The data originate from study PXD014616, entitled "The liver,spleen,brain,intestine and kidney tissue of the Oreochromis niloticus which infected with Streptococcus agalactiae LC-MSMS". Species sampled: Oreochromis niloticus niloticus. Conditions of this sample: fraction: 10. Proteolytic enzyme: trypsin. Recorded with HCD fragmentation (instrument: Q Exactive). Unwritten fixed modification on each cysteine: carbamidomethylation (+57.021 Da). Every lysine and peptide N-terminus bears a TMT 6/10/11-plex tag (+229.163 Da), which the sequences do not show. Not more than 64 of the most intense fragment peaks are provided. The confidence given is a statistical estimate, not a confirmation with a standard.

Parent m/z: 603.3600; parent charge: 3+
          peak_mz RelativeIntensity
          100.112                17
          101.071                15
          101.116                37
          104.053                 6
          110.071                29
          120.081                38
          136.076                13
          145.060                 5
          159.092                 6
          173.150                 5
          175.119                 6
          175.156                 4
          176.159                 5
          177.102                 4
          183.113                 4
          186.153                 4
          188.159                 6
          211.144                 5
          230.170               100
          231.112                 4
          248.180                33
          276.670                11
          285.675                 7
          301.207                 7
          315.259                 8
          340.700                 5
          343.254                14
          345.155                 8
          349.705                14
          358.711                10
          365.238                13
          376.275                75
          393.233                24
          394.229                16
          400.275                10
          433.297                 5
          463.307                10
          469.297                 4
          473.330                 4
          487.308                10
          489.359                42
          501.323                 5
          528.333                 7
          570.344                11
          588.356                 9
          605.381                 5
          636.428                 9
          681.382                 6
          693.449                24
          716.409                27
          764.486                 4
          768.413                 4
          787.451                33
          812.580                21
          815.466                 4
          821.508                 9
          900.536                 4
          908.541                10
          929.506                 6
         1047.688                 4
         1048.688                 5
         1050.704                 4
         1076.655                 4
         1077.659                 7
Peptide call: AVSTQALSGAGFLK
Estimated probability: 99%
Monoisotopic mass: 1807.0609 Da
Cleavages seen: 13 of 13
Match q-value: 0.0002
Source protein: Sorting nexin-1 (SNX1, I3K4V5)
Location: 500-513
Species: Oreochromis niloticus
Neutral mass: 1807.058 Da
Assignments: 101.071 imm. Q, 120.081 imm. F, 230.170 tag ion, 301.207 b1, 376.275 y1, 400.275 b2, 469.297 b3-H2O, 487.308 b3, 489.359 y2, 570.344 b4-H2O, 588.356 b4, 636.428 y3, 693.449 y4, 716.409 b5, 764.486 y5, 787.451 b6, 821.508 y6, 900.536 b7, 908.541 y7